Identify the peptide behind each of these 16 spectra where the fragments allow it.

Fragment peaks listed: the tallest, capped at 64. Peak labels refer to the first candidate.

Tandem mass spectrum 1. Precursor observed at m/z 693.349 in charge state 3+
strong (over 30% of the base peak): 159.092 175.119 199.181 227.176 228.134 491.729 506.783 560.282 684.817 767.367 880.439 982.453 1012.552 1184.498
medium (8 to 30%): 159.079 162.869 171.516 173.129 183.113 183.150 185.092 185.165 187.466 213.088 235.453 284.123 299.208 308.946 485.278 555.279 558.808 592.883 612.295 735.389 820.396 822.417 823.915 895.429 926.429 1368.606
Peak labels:
ion	m/z
y_1	175.119
y_4	612.295
y_7	982.453
y_7++	491.729
y_9	1184.498
y_11++	684.817
y_14++	820.396
y_16++	926.429
b_2	227.176
a_2	199.181
int PS	185.092
int PD	213.088
int PDA	284.123
int PDATVA	555.279
imm. W	159.092
Matches: {"LLPDATVAISDPSWENH[Carbamidomethyl]R": "long shot", "LLPDATVAISDPSWE[Carbamidomethyl]NHR": "long shot"}

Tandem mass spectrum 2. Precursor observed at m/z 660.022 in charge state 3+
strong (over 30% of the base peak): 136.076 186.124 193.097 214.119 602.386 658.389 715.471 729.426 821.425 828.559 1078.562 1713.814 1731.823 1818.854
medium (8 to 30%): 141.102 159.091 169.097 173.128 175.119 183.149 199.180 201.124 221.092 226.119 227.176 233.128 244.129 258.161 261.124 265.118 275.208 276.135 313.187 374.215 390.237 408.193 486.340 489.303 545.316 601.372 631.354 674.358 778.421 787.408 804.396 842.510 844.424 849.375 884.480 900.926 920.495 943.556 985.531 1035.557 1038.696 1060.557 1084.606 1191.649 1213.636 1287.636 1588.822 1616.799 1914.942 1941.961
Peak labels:
ion	m/z
y_1	175.119
y_3	374.215
y_4	545.316
y_5	674.358
y_6	821.425
y_7	920.495
y_9	1078.562
y_10	1191.649
b_2	214.119
b_3	313.187
b_7	787.408
y_6-NH3	804.396
y_9-H2O	1060.557
a_2	186.124
Matches: {"NVVFQAQLGTVFEK[Carbamyl]AQR": "very likely"}
Theoretical neutral mass: 1977.0432 Da | Species: Pseudomonas aeruginosa

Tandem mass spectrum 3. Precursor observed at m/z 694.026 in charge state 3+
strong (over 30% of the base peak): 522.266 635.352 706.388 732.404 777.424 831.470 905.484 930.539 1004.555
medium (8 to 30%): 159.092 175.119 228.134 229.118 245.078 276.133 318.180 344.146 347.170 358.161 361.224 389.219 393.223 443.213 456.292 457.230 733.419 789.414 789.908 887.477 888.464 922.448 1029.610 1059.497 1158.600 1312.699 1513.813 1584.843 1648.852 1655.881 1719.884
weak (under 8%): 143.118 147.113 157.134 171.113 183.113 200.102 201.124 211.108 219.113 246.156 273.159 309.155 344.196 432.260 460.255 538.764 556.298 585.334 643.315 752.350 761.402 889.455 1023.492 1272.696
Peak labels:
ion	m/z
y_1	175.119
y_2	246.156
y_3	393.223
y_4	522.266
y_5	635.352
y_6	706.388
y_7	777.424
y_8	905.484
y_9	1004.555
y_11	1272.696
b_2	171.113
b_3	318.180
b_4	389.219
b_5	460.255
b_11++	538.764
y_8-H2O	887.477
y_8-NH3	888.464
y_12-NH3	1312.699
b_11-NH3	1059.497
a_2	143.118
a_4	361.224
a_5	432.260
int QA	200.102
int FA	219.113
int VQ	228.134
int GFA	276.133
int GFAA	347.170
Matches: {"LGFAAGSM[Oxidation]GPK[Carbamyl]VQAAIEFAR": "very likely"}
Theoretical neutral mass: 2079.0571 Da | Species: Pseudomonas aeruginosa

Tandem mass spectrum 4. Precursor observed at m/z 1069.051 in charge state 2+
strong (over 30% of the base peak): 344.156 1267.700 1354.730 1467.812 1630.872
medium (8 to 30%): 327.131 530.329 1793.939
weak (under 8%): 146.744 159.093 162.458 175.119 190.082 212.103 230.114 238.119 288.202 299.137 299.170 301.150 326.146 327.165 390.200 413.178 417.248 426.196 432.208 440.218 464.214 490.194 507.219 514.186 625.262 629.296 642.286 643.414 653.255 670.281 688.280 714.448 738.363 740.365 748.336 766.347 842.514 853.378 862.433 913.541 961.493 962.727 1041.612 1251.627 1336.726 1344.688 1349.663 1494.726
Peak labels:
ion	m/z
y_1	175.119
y_2	288.202
y_3	417.248
y_4	530.329
y_5	643.414
y_6	714.448
y_7	842.514
y_8	913.541
y_9	1041.612
y_11	1267.700
y_12	1354.730
y_13	1467.812
y_14	1630.872
y_15	1793.939
b_3	344.156
b_4	507.219
b_5	670.281
y_12-H2O	1336.726
b_3-H2O	326.146
b_3-NH3	327.131
b_4-NH3	490.194
b_5-NH3	653.255
b_6-NH3	766.347
b_7-NH3	853.378
a_5	642.286
int PEQA	426.196
int YYL	440.218
Matches: {"DGK[Carbamyl]YYLSPEQAQAILELR": "very likely"}
Theoretical neutral mass: 2136.0851 Da | Species: Pseudomonas aeruginosa

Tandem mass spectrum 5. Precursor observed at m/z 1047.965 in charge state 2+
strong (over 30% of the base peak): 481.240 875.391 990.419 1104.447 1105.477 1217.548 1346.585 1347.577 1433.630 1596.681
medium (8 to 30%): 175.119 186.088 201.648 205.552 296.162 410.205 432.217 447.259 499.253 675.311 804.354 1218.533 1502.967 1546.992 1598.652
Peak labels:
ion	m/z
y_1	175.119
y_3	432.217
y_5	675.311
y_6	804.354
y_7	875.391
y_8	990.419
y_9	1104.447
y_10	1217.548
y_11	1346.585
y_12	1433.630
y_13	1596.681
b_5	499.253
b_3-H2O	296.162
b_4-H2O	410.205
b_5-H2O	481.240
int AN	186.088
y_11 isotope	1347.577
Matches: {"EIANAYSELNDAEDQAE[Carbamidomethyl]R": "toss-up", "EIANAYSELNDAED[Carbamidomethyl]QAER": "long shot"}

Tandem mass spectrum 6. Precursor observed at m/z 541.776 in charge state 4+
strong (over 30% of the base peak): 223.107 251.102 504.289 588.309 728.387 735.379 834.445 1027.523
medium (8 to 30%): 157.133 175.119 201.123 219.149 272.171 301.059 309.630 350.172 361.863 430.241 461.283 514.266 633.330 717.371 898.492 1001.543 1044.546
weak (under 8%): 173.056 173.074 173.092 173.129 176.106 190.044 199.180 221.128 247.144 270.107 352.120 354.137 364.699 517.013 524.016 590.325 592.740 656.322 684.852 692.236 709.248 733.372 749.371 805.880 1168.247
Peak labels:
ion	m/z
y_1	175.119
y_4	504.289
y_5	633.330
y_9	1044.546
y_3-NH3	430.241
y_9-NH3	1027.523
y_9-NH3++	514.266
b_6-NH3	692.236
a_2	221.128
a_3	350.172
Matches: {"FTENC[Carbamidomethyl]GIGIKPVSQEGTK[Carbamyl]R": "long shot"}

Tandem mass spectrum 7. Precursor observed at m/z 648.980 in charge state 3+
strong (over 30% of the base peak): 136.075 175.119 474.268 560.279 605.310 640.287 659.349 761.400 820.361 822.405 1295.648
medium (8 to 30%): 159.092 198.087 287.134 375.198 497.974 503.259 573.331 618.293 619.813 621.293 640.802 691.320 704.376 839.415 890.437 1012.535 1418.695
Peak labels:
ion	m/z
y_1	175.119
y_3	375.198
y_4	474.268
y_5	605.310
y_6	704.376
y_7	761.400
y_8	890.437
b_6	640.287
b_8	839.415
y_2-NH3	287.134
Matches: {"[Carbamyl]-GAM[Oxidation]LAHKASEEGVMVAER": "toss-up", "GAM[Oxidation]LAHK[Carbamyl]ASEEGVMVAER": "long shot"}
Species: Pseudomonas aeruginosa

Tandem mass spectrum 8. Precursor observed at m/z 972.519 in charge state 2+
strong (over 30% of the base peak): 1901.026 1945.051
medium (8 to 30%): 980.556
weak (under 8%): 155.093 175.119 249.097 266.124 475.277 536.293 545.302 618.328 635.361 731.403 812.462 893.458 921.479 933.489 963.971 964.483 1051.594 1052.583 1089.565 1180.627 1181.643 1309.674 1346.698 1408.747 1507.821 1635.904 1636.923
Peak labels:
ion	m/z
y_1	175.119
y_5	545.302
y_8	812.462
y_10	980.556
y_11	1051.594
y_12	1180.627
y_13	1309.674
y_14	1408.747
y_15	1507.821
b_2	266.124
b_4	536.293
b_5	635.361
b_7	893.458
b_8	964.483
b_2-NH3	249.097
b_5-NH3	618.328
Matches: {"HQK[Carbamyl]VVEEAPAPGLGAELR": "very likely"}
Theoretical neutral mass: 1943.0225 Da

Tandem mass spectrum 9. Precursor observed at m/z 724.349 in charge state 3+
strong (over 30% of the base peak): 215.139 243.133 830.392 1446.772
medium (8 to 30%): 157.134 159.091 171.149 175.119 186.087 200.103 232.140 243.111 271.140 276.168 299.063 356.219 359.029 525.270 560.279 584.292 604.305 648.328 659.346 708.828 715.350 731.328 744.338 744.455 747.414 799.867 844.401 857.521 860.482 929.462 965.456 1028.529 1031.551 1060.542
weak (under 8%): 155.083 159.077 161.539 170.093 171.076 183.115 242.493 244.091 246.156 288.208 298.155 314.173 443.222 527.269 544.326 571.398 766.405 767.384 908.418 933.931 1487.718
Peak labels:
ion	m/z
y_1	175.119
y_2	232.140
y_4	527.269
y_5	584.292
y_6	731.328
y_7	830.392
y_8	929.462
y_9	1028.529
y_13++	708.828
y_14++	744.338
y_17++	908.418
b_2	243.133
b_3	356.219
y_15-NH3++	799.867
a_2	215.139
int AS	159.077
int AQ	200.103
int AQA	271.140
int LEA	314.173
Matches: {"IELEAQASDADVVVM[Oxidation]GTH[Carbamidomethyl]GR": "likely"}

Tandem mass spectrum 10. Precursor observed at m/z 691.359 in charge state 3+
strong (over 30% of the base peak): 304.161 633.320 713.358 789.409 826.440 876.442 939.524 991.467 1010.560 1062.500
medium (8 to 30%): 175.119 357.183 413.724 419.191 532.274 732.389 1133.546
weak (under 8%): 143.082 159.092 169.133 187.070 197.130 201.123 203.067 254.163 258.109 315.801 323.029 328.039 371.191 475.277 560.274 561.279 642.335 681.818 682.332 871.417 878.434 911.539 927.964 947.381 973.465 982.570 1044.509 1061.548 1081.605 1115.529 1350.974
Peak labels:
ion	m/z
y_1	175.119
y_2	304.161
y_3	419.191
y_4	532.274
y_5	633.320
y_6	732.389
y_7	789.409
y_8	876.442
y_9	991.467
y_10	1062.500
y_11	1133.546
b_6	713.358
b_6++	357.183
b_7	826.440
b_7++	413.724
b_8	939.524
b_9	1010.560
b_10	1081.605
b_12++	642.335
y_9-H2O	973.465
y_10-H2O	1044.509
y_11-H2O	1115.529
y_18-H2O++	927.964
a_9	982.570
int AA	143.082
int PV-CO	169.133
int AD	187.070
int PV	197.130
int VT	201.123
int DS	203.067
int AAD	258.109
int LAAD	371.191
Matches: {"[Carbamyl]-RPVTTDLLAADSGVTLDER": "toss-up"}

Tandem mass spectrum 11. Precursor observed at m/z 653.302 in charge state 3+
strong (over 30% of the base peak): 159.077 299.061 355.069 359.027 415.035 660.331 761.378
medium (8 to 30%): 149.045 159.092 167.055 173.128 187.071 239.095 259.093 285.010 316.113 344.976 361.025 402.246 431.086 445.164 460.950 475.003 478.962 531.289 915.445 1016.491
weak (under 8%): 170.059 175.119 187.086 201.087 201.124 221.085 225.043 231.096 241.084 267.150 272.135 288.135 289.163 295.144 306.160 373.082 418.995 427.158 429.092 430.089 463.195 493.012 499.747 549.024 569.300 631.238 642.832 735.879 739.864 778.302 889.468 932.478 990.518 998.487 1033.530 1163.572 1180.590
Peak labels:
ion	m/z
y_1	175.119
y_2	289.163
y_3	402.246
y_4	531.289
y_5	660.331
y_6	761.378
y_7	932.478
y_8	1033.530
y_9	1180.590
b_2	187.071
b_3	316.113
b_5	631.238
b_6	778.302
y_2-NH3	272.135
y_7-NH3	915.445
y_8-NH3	1016.491
y_9-NH3	1163.572
a_2	159.077
int EWF	463.195
imm. W	159.092
Matches: {"DAEEWFFTK[Carbamyl]TEELNR": "very likely"}
Theoretical neutral mass: 1956.8854 Da | Species: Homo sapiens

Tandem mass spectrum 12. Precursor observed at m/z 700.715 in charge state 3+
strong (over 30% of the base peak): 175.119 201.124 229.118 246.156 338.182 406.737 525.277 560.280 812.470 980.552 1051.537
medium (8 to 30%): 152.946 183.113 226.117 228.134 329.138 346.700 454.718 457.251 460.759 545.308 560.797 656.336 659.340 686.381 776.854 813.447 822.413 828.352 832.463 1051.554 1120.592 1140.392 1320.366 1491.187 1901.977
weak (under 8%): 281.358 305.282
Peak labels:
ion	m/z
y_1	175.119
y_5	545.308
y_8	812.470
y_8++	406.737
y_10	980.552
b_5++	346.700
b_7++	460.759
b_8++	525.277
b_9	1120.592
b_9++	560.797
b_5-NH3++	338.182
int VE-CO	201.124
int APG	226.117
int GLG	228.134
int VE	229.118
Matches: {"RHQK[Carbamyl]VVEEAPAPGLGAELR": "long shot"}

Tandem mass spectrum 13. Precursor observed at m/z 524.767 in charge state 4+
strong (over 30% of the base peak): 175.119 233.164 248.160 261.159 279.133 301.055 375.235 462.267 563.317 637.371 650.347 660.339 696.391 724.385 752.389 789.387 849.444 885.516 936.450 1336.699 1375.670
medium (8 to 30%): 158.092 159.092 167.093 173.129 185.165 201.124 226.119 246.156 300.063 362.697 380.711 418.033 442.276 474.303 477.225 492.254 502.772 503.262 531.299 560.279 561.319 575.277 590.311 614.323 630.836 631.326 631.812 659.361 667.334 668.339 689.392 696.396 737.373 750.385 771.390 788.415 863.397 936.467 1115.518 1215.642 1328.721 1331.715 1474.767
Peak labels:
ion	m/z
y_1	175.119
y_3	375.235
y_4	462.267
y_5	563.317
y_6	650.347
b_2	261.159
b_8++	502.772
b_10++	631.326
b_11	1375.670
y_1-NH3	158.092
a_2	233.164
Matches: {"IFILHADH[Carbamidomethyl]EQNASTSTVR": "long shot", "IFILH[Carbamidomethyl]ADHEQNASTSTVR": "long shot", "IFILHAD[Carbamidomethyl]HEQNASTSTVR": "long shot", "IFILHADHE[Carbamidomethyl]QNASTSTVR": "long shot"}

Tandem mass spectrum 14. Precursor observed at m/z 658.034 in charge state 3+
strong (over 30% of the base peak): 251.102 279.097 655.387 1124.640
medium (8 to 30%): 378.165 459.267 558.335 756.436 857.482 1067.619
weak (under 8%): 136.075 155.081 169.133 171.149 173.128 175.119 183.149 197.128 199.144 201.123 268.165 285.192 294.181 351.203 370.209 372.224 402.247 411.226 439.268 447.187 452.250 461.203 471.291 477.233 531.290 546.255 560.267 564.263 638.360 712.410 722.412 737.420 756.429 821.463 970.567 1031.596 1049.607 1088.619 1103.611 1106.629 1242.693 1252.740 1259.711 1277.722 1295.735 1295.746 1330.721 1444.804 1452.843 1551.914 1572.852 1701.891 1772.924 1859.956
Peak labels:
ion	m/z
y_1	175.119
y_4	402.247
y_5	459.267
y_6	558.335
y_7	655.387
y_8	756.436
y_9	857.482
y_10	970.567
y_11	1067.619
y_12	1124.640
y_13	1295.746
b_2	279.097
b_3	378.165
b_4	477.233
b_5	564.263
y_7-NH3	638.360
y_8-NH3++	370.209
y_11-H2O	1049.607
y_12-H2O	1106.629
y_13-H2O	1277.722
b_5-H2O	546.255
a_2	251.102
int GP	155.081
int PV-CO	169.133
int VV-CO	171.149
int SI-CO	173.128
int PV	197.128
int VV	199.144
int SI	201.123
int GPL	268.165
int IK[Carbamyl]	285.192
int SIK[Carbamyl]	372.224
int IK[Carbamyl]GP	439.268
int VSIK[Carbamyl]	471.291
imm. Y	136.075
Matches: {"DYVVSIK[Carbamyl]GPLTTPVGGGIR": "very likely"}
Theoretical neutral mass: 1971.0789 Da | Species: Pseudomonas aeruginosa

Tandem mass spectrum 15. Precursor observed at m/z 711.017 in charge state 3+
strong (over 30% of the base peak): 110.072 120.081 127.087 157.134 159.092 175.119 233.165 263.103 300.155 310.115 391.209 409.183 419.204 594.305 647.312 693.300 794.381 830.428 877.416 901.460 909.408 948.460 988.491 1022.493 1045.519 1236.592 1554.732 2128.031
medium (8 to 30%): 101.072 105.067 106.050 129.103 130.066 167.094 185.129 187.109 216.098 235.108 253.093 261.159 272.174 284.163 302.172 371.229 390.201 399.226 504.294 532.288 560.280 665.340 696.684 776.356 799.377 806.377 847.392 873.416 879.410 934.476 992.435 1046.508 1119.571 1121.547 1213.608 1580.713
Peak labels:
ion	m/z
y_1	175.119
y_5	560.280
y_6	647.312
y_7	776.356
y_9	992.435
y_14++	847.392
b_2	185.129
b_13-NH3	1554.732
a_2	157.134
imm. W	159.092
Matches: {"ALRPAK[Carbamyl]LWC[Carbamidomethyl]DTESAAENR": "long shot"}

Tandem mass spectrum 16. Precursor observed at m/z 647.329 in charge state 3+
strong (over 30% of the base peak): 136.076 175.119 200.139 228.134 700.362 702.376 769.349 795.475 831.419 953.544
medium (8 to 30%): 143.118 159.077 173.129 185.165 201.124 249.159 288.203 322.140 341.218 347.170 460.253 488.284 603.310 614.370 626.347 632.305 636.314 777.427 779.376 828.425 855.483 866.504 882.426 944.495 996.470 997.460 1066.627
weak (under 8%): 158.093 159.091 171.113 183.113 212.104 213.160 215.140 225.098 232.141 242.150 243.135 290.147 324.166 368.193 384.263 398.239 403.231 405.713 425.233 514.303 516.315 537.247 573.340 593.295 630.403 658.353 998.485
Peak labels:
ion	m/z
y_1	175.119
y_2	290.147
y_3	403.231
y_4	516.315
y_5	702.376
y_6	831.419
y_7	944.495
b_2	225.098
b_3	324.166
b_8	769.349
b_9	882.426
b_10	996.470
y_1-NH3	158.093
b_6-H2O	537.247
b_7-H2O	636.314
int LNL	341.218
Matches: {"SHVSGSVDLNLEE[Carbamidomethyl]LIDR": "toss-up", "SHVSGSVDLNLEELID[Carbamidomethyl]R": "long shot"}

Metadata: The sample analysed here came from Pseudomonas aeruginosa BWHPSA046. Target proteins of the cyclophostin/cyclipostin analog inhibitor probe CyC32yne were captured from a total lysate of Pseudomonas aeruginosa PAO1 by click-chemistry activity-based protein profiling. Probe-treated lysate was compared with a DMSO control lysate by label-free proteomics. Protein digestion was performed with trypsin. These spectra were measured on Q Exactive Plus. Peaks come from MaxQuant's processed lists, in which most multiply charged fragments are given as 1+.